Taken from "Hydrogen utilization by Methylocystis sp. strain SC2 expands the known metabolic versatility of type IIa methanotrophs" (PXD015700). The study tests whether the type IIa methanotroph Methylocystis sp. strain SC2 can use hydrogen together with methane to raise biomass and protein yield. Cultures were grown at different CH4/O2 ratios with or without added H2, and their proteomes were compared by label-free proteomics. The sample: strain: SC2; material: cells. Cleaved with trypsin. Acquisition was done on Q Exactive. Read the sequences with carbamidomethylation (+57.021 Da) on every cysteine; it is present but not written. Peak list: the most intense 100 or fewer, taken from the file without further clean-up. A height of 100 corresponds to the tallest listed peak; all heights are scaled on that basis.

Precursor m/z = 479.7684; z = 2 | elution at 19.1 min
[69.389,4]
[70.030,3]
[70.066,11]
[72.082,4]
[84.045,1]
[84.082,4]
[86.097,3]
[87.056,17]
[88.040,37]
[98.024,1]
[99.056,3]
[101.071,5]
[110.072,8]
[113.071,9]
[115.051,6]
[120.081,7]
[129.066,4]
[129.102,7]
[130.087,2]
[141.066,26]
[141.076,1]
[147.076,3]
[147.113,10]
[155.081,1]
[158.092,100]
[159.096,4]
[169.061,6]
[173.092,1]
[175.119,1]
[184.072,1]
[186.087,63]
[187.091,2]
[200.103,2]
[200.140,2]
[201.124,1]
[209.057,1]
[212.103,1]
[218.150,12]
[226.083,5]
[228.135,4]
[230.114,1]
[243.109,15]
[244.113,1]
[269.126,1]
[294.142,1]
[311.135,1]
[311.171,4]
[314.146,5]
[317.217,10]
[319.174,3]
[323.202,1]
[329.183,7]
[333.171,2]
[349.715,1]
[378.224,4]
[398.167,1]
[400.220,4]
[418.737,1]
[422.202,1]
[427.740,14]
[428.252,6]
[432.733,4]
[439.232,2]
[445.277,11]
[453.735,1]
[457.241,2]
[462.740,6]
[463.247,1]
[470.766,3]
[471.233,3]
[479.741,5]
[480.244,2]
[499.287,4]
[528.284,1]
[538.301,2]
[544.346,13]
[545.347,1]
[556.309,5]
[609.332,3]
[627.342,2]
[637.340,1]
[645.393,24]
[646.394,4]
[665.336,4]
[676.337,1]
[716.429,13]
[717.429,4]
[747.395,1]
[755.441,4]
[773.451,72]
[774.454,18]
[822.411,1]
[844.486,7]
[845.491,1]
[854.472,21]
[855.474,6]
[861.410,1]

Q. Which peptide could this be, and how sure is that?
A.
- NAGATVQVAK (prob. 99%)

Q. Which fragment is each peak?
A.
* 72.082 = Imm-V
* 84.045 = Imm-Q-17
* 84.082 = Imm-K-17
* 87.056 = a1
* 101.071 = Imm-Q
* 129.066 = internal-AG
* 129.102 = y1-18
* 130.087 = y1-17
* 147.113 = y1
* 155.081 = internal-AT-18
* 158.092 = a2
* 159.096 = a2 isotope
* 169.061 = b2-17
* 173.092 = internal-AT
* 186.087 = b2
* 187.091 = b2 isotope
* 200.103 = internal-AGA
* 200.140 = y2-18
* 201.124 = y2-17
* 212.103 = internal-GAT-18
* 218.150 = y2
* 226.083 = b3-17
* 228.135 = internal-VQ
* 230.114 = internal-GAT
* 243.109 = b3
* 244.113 = b3 isotope
* 311.171 = internal-TVQ-18
* 314.146 = b4
* 317.217 = y3
* 323.202 = y6^2+
* 329.183 = internal-TVQ
* 349.715 = y7-18^2+
* 378.224 = y8-18^2+
* 398.167 = b5-17
* 400.220 = internal-ATVQ
* 428.252 = y4-17
* 445.277 = y4
* 470.766 = precursor-18^2+
* 544.346 = y5
* 545.347 = y5 isotope
* 645.393 = y6
* 646.394 = y6 isotope
* 716.429 = y7
* 717.429 = y7 isotope
* 755.441 = y8-18
* 773.451 = y8
* 774.454 = y8 isotope
* 844.486 = y9
* 845.491 = y9 isotope

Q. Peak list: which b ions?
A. b2, b3 and b4.

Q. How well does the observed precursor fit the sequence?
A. Referenced to the computed m/z of 479.7694, the error is -2.2 ppm.

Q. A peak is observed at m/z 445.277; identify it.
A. The signal at m/z 445.277 is annotated y4: the last 4 residues (QVAK), charge 1+.

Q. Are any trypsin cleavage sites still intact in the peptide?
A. Zero missed sites.